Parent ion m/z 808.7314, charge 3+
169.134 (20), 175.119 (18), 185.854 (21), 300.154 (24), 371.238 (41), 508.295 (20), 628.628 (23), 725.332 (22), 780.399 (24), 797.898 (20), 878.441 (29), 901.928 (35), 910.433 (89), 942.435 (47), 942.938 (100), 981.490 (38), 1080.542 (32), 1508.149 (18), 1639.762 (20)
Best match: GLLEGAPQM[+15.9949]GM[+15.9949]GGIVSNNGTHPVR
Probability: 90%
PTMs: oxidation on M9 and oxidation on M11; Formula: C100H166N32O34S2; Error: +1.6 ppm; Share of listed intensity explained: 54%; Backbone bonds with an ion: 7 of 23; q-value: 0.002; Source protein: K Homology domain-containing protein (ASPBRDRAFT_124510, A0A1L9UMA1); Observed mass: 2423.172 Da; Residues whose order the peaks leave open: G1-A6, P7-I14, S16-N17, N18-T20, P22-V23
Peak assignments:
| m/z | ion |
|---|---|
| 175.119 | y1 |
| 300.154 | LEG internal |
| 371.238 | y3 |
| 508.295 | y4 |
| 780.399 | y7 |
| 942.435 | y18 2+ |
| 942.938 | y18 2+ M+1 |
| 981.490 | y9 |
| 1080.542 | y10 |

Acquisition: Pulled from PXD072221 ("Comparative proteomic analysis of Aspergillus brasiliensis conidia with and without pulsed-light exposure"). Sample from Aspergillus brasiliensis CBS 101740. Recorded for this sample: strain: CBS 101740; material: conidia; treatment: pulsed light; dose: 1.24 J/cm2. Digested with trypsin. Which instrument? Q Exactive HF.